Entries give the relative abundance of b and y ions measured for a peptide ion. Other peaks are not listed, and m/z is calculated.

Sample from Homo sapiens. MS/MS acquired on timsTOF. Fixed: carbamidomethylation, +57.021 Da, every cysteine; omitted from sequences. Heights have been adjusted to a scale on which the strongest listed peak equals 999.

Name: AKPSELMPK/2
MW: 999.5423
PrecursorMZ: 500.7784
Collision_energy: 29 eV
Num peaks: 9
244.166 157 y2
375.206 154 y3
488.290 106 y4
513.267 50 b5
617.333 145 y5
626.351 99 b6
704.365 68 y6
757.391 123 b7
801.417 999 y7

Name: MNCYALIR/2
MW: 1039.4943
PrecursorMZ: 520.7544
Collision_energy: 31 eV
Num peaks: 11
246.091 109 b2
288.203 70 y2
401.287 103 y3
406.121 74 b3
472.324 479 y4
569.185 83 b4
635.388 253 y5
640.222 58 b5
753.306 70 b6
795.418 999 y6
909.461 221 y7

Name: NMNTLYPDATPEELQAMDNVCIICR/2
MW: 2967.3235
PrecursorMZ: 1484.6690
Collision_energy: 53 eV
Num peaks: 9
448.234 707 y3
574.265 889 b5
737.329 621 b6
949.408 634 b8
1049.487 451 y8
1121.493 999 b10
1251.564 682 y10
1379.623 853 y11
1476.631 560 b13

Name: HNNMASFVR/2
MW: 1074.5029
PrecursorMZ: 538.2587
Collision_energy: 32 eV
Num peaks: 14
252.109 667 b2
274.187 441 y2
366.152 445 b3
421.256 251 y3
497.193 271 b4
508.288 328 y4
568.230 595 b5
579.325 728 y5
655.262 150 b6
710.365 999 y6
802.330 154 b7
824.408 591 y7
901.398 150 b8
938.451 983 y8

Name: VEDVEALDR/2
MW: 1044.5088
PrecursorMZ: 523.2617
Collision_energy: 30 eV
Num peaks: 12
175.119 253 y1
229.118 237 b2
290.146 138 y2
344.145 427 b3
403.230 171 y3
443.214 355 b4
474.267 999 y4
603.310 460 y5
643.293 187 b6
702.378 309 y6
817.405 986 y7
946.448 657 y8

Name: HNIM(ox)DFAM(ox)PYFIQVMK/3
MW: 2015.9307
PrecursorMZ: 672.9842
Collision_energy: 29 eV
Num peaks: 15
377.222 385 y3
423.184 899 b7^2
496.702 999 b8^2
505.280 357 y4
512.229 742 b4
513.278 806 y8^2
618.364 314 y5
627.255 314 b5
765.433 400 y6
774.324 606 b6
845.361 235 b7
928.496 485 y7
992.396 442 b8
1025.549 785 y8
1172.584 378 y9